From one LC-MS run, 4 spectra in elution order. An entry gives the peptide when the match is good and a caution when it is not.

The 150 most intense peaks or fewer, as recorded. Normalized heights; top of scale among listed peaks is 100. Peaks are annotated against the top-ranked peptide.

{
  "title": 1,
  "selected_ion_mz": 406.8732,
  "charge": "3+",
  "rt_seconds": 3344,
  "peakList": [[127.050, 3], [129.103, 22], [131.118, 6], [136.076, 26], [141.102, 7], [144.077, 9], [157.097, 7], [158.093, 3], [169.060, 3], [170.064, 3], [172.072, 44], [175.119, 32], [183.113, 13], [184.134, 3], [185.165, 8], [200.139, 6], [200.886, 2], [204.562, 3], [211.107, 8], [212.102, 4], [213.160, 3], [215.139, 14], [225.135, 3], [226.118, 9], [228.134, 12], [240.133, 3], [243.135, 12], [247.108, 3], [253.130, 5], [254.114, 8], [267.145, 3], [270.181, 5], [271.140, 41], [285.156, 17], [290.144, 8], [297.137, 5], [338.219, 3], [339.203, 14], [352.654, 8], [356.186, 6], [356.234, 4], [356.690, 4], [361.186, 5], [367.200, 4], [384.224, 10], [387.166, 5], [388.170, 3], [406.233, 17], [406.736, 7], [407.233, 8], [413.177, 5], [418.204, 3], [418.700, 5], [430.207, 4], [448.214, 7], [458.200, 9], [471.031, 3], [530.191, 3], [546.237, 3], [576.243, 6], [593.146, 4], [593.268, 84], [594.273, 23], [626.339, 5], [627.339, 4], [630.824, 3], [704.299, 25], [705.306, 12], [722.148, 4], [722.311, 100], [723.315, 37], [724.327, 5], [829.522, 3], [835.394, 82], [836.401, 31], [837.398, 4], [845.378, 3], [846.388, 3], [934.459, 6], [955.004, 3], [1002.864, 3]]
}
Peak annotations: y1 = 175.119, y2 = 290.144, y3 = 361.186, y4 = 430.207, y5 = 593.268, y5^2+ = 297.137, y6 = 722.311, y7 = 835.394, y7^2+ = 418.204, y8 = 934.459, b2 = 228.134, b3 = 285.156, b4 = 384.224, y1-NH3 = 158.093, y4-NH3 = 413.177, y5-NH3 = 576.243, y6-H2O = 704.299, y6-H2O^2+ = 352.654, b2-NH3 = 211.107, b3-H2O = 267.145, b4-NH3 = 367.200, a2 = 200.139, internal GV-CO = 129.103, internal NG-CO = 144.077, internal GV = 157.097, internal NG = 172.072, internal VI-CO = 185.165, internal VI = 213.160, internal IE-CO = 215.139, internal IE = 243.135, internal GVI = 270.181, internal NGV = 271.140, immonium Y = 136.076, y5 13C = 594.273, y6-H2O 13C = 705.306, y6 13C = 723.315, y7 13C = 836.401, y7 13C2 = 837.398
Possible sequences: {"INGVIEYS[-18.0106]ADR": 0.90}

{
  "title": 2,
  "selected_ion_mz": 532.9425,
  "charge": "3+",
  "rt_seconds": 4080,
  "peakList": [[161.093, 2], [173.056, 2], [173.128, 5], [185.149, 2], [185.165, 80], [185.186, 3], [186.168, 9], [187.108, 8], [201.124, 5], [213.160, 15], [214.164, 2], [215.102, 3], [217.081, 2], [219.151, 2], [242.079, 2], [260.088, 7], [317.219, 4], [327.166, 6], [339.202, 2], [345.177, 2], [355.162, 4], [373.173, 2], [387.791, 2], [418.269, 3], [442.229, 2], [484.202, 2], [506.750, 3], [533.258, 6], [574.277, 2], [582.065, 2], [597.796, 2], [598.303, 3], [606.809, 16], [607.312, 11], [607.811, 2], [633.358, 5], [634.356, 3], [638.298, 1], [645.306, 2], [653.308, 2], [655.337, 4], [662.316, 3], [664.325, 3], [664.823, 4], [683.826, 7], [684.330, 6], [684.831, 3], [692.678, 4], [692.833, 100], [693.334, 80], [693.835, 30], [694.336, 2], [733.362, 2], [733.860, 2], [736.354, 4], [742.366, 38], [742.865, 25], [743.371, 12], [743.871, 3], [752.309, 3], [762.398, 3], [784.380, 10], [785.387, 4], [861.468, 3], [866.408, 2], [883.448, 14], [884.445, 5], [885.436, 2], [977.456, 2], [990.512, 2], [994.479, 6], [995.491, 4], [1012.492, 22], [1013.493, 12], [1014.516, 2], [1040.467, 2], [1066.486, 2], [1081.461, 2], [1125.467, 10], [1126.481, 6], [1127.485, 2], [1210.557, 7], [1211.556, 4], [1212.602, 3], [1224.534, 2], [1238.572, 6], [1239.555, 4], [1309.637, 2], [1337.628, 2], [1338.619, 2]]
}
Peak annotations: y3 = 317.219, y4 = 418.269, y6 = 633.358, y7 = 784.380, y8 = 883.448, y8^2+ = 442.229, y9 = 1012.492, y9^2+ = 506.750, y11 = 1212.602, y11^2+ = 606.809, y12^2+ = 664.325, y13^2+ = 692.833, y14^2+ = 742.366, b2 = 213.160, b13 = 1337.628, y4-NH3^2+ = 201.124, y9-H2O = 994.479, y12-H2O = 1309.637, y13-H2O^2+ = 683.826, y14-H2O^2+ = 733.362, y14-NH3^2+ = 733.860, a2 = 185.165, internal GD = 173.056, internal GDS-H2O = 242.079, internal GDS = 260.088, internal GDSI = 373.173, a2 13C = 186.168, b2 13C = 214.164, y11^2+ 13C = 607.312, y11^2+ 13C2 = 607.811, y6 13C = 634.356, y12^2+ 13C = 664.823, y13-H2O^2+ 13C = 684.330, y13-H2O^2+ 13C2 = 684.831, y13^2+ 13C = 693.334, y13^2+ 13C2 = 693.835, y13^2+ 13C3 = 694.336, y14^2+ 13C = 742.865, y14^2+ 13C2 = 743.371, y14^2+ 13C3 = 743.871, y7 13C = 785.387, y8 13C = 884.445, y9-H2O 13C = 995.491, y9 13C = 1013.493
Possible sequences: {"LVGDSIEVESQTGIK plus a sodium ion in place of a proton (+21.982 Da), site not determined": 0.90}

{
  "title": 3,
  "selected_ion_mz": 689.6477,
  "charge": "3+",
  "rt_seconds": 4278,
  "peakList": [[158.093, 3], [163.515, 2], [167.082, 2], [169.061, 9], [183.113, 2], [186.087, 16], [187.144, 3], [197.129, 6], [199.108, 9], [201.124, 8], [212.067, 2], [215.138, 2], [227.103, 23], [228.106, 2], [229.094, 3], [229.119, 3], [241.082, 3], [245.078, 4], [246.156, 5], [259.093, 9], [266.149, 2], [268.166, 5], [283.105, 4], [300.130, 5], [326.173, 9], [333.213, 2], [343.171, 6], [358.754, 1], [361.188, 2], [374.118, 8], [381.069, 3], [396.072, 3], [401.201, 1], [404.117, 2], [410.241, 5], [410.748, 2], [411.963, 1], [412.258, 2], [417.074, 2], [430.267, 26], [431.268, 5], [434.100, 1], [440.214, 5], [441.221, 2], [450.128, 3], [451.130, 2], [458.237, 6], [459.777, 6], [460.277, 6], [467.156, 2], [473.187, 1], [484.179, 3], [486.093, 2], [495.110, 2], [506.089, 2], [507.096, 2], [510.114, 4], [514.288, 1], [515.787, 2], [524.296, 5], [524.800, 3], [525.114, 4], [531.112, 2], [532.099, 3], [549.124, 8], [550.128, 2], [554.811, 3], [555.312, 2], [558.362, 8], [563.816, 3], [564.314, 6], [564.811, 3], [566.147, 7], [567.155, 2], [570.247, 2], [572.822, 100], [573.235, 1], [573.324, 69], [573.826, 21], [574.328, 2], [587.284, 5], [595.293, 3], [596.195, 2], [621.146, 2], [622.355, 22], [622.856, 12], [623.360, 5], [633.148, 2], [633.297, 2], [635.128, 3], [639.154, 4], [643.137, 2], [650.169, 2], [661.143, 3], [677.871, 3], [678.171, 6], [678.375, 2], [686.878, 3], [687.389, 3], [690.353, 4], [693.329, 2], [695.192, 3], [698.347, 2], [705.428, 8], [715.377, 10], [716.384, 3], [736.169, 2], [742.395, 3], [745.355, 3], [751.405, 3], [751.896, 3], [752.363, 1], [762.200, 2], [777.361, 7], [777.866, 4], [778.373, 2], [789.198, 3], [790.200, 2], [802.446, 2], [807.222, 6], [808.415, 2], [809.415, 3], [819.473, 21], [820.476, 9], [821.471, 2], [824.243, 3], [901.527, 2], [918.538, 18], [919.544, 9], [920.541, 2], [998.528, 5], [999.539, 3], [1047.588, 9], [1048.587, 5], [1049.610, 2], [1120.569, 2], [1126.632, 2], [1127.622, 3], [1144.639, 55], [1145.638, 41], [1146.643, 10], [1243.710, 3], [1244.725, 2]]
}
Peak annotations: y3 = 333.213, y4 = 430.267, y5 = 558.362, y6 = 705.428, y7 = 819.473, y7^2+ = 410.241, y8 = 918.538, y8^2+ = 459.777, y9 = 1047.588, y9^2+ = 524.296, y10 = 1144.639, y10^2+ = 572.822, y11 = 1243.710, y11^2+ = 622.355, y12^2+ = 686.878, y13^2+ = 751.405, b2 = 186.087, b3 = 300.130, b5 = 566.147, b6 = 695.192, b7 = 824.243, y4-H2O = 412.258, y7-NH3 = 802.446, y9-NH3^2+ = 515.787, y10-H2O = 1126.632, y10-NH3 = 1127.622, y10-H2O^2+ = 563.816, y10-NH3^2+ = 564.314, y12-H2O^2+ = 677.871, y13-H2O^2+ = 742.395, b2-NH3 = 169.061, b3-NH3 = 283.105, b4-NH3 = 434.100, b5-NH3 = 549.124, b6-NH3 = 678.171, a2 = 158.093, internal VP = 197.129, internal PE-CO = 199.108, internal EV-CO = 201.124, internal PE = 227.103, internal NN = 229.094, internal EV = 229.119, internal EE-H2O = 241.082, internal DE = 245.078, internal EE = 259.093, internal EVP = 326.173, internal VNF = 361.188, internal DEE = 374.118, internal NC[+47.9847]D = 381.069, internal C[+47.9847]DE = 396.072, internal PEVN = 440.214, internal DEEV = 473.187, internal NC[+47.9847]DE = 510.114, internal C[+47.9847]DEE = 525.114, internal PEVNF = 587.284, internal PEVNFK = 715.377, internal PE 13C = 228.106, y4 13C = 431.268, internal PEVN 13C = 441.221, y8^2+ 13C = 460.277, y9^2+ 13C = 524.800, b5-NH3 13C = 550.128, y10-NH3^2+ 13C = 564.811, b5 13C = 567.155, y10^2+ 13C = 573.324, y10^2+ 13C2 = 573.826, y10^2+ 13C3 = 574.328, y11^2+ 13C = 622.856, y11^2+ 13C2 = 623.360, y12-H2O^2+ 13C = 678.375, internal PEVNFK 13C = 716.384, y7 13C = 820.476, y8 13C = 919.544, y8 13C2 = 920.541, y9 13C = 1048.587, y10 13C = 1145.638, y10 13C2 = 1146.643
Possible sequences: {"ANNC[+47.9847]DEEVPEVNFKPSVK": 0.90}

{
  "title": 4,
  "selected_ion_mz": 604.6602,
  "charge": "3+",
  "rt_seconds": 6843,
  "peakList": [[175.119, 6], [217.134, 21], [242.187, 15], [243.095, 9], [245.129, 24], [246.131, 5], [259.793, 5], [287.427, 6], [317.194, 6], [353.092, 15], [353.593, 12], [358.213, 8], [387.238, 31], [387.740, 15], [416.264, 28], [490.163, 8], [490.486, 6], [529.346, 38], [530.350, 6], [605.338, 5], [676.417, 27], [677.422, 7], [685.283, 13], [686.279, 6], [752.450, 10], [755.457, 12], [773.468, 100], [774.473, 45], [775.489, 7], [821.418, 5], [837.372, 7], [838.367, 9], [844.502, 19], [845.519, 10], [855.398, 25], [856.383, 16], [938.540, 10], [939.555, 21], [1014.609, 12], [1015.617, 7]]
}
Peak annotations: y1 = 175.119, y3 = 317.194, y4 = 416.264, y5 = 529.346, y6 = 676.417, y7 = 773.468, y7^2+ = 387.238, y8 = 844.502, y10 = 1014.609, b7 = 685.283, b9 = 855.398, b9-H2O = 837.372, b9-NH3 = 838.367, internal PF-CO = 217.134, internal PF = 245.129, internal PFI = 358.213, internal PF 13C = 246.131, y7^2+ 13C = 387.740, y5 13C = 530.350, y6 13C = 677.422, y7 13C = 774.473, y10 13C = 1015.617
Possible sequences: {"GLSDDNT[-18.0106]LGIAPFIVAAR": 0.35, "GLS[-18.0106]DDNTLGIAPFIVAAR": 0.15, "GLSD[-18.0106]DNTLGIAPFIVAAR": 0.15, "GLSDD[-18.0106]NTLGIAPFIVAAR": 0.15}
Localization is not certain.

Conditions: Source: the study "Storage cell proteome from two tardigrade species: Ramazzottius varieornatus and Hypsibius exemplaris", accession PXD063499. Species listed for the study: Ramazzottius varieornatus and Hypsibius exemplaris. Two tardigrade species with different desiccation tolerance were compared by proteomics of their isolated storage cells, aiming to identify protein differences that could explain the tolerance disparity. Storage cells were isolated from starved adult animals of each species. Sample details: material: storage cells; treatment: starved 48 h. Protein cleavage by trypsin. Mass spectrometer Orbitrap Exploris 480, fragmentation HCD.